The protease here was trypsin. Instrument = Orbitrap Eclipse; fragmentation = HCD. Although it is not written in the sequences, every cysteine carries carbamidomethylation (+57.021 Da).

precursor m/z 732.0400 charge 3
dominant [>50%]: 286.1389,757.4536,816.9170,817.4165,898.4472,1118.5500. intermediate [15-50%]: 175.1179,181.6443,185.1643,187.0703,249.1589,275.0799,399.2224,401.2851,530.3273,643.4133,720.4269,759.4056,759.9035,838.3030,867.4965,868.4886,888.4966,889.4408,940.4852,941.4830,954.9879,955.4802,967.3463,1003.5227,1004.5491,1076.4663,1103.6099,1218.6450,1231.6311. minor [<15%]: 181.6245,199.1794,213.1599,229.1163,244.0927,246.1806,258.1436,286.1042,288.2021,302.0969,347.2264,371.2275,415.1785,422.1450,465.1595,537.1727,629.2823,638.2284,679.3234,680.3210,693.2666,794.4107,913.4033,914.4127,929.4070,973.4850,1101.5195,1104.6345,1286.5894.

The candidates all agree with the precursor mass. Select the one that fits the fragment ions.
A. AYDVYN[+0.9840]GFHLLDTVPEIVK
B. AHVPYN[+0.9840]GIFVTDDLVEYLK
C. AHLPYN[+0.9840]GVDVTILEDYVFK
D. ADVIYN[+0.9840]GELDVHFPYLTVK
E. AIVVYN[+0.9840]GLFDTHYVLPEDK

Answer: D

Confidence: 0.95
What each peak is: 246.1806 -> y2 | 347.2264 -> y3 | 720.4269 -> y6 | 867.4965 -> y7 | 1004.5491 -> y8 | 1103.6099 -> y9 | 1218.6450 -> y10 | 759.4056 -> y13++ | 816.9170 -> y14++ | 898.4472 -> y15++ | 954.9879 -> y16++ | 187.0703 -> b2 | 286.1389 -> b3 | 399.2224 -> b4 | 889.4408 -> y15-H2O++ | 258.1436 -> a3 | 371.2275 -> a4 | 302.0969 -> int(N[+0.9840]GE) | 415.1785 -> int(N[+0.9840]GEL) | 465.1595 -> int(YN[+0.9840]GE) | 817.4165 -> y14++ isotope